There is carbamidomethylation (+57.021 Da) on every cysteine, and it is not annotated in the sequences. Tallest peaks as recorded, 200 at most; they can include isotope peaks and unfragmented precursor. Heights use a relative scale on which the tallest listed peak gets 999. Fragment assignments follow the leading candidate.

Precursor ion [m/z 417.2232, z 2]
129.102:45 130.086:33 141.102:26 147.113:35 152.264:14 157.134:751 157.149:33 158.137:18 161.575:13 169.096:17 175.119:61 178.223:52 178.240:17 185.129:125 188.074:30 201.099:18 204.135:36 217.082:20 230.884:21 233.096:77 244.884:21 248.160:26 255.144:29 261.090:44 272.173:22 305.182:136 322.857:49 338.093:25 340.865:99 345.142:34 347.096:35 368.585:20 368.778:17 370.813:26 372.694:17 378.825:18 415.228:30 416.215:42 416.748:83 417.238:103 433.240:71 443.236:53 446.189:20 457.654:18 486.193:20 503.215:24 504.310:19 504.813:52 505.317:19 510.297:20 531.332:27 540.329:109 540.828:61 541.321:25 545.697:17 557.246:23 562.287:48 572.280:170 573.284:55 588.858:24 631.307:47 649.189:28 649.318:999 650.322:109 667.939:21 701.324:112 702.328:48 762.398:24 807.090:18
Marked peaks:
y1-H2O 129.102
y1-NH3 130.086
y1 147.113
a2 157.134
a2 isotope 158.137
b2 185.129
y2 204.135
internal SE 217.082
y3 305.182
internal SEQ 345.142
y7-H2O++ 372.694
y4-H2O 415.228
y4 433.240
internal SEQT 446.189
y5 562.287
y6-H2O 631.307
y6 649.318
y6 isotope 650.322
y7 762.398
Candidate peptides:
* AISEQTGK	confident
Modifications: none | Elemental formula: C34H60N10O14 | Share of listed intensity explained: 56% | Bonds covered: 7 of 7 | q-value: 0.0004 | From protein: ATP-citrate synthase (Acly, Q91V92) | Taxon: Mus musculus | Neutral mass: 832.432 Da | Order taken from the database: none

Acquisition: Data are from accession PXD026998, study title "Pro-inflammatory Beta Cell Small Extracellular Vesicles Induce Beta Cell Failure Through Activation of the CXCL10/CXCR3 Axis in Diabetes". In terms of species, the sample is from Mus musculus. Experimental condition: strain: MIN6; material: small extracellular vesicles from beta cells. Enzyme used for proteolysis: trypsin. How were the spectra acquired? On Orbitrap Fusion Lumos, using HCD.